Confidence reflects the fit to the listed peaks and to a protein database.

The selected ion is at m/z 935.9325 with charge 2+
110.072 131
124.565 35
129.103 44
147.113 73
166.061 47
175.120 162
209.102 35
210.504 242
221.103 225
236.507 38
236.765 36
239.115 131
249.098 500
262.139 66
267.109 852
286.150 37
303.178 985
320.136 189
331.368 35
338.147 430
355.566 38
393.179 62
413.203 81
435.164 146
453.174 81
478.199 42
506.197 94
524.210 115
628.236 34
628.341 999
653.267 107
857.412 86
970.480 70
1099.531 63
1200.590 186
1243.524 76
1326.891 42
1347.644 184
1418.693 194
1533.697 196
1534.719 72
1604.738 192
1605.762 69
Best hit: EHAN[Deamidated]AFTELNDPIDQR
ID confidence: 99%
Mods: deamidation on N4
Monoisotopic mass: 1869.8493 Da
Explained intensity: 77%
Protein: Lysine--tRNA ligase (lysS, P37477)
Neutral mass: 1869.850 Da
Ions assigned: 110.072 is Imm-H, 175.120 is y1, 209.102 is int HA, 239.115 is a2, 249.098 is b2-H2O, 267.109 is b2, 286.150 is y2-NH3, 303.178 is y2, 320.136 is b3-H2O, 338.147 is b3, 435.164 is b4-H2O, 453.174 is b4, 506.197 is b5-H2O, 524.210 is b5, 628.341 is y5, 653.267 is b6-H2O, 857.412 is y7, 1099.531 is y9, 1200.590 is y10, 1243.524 is b11, 1347.644 is y11, 1418.693 is y12

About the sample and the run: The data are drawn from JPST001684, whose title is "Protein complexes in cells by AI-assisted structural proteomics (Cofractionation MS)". The sample was obtained from Bacillus subtilis subsp. subtilis str. 168. Digestion protease: trypsin. Acquired on Q Exactive.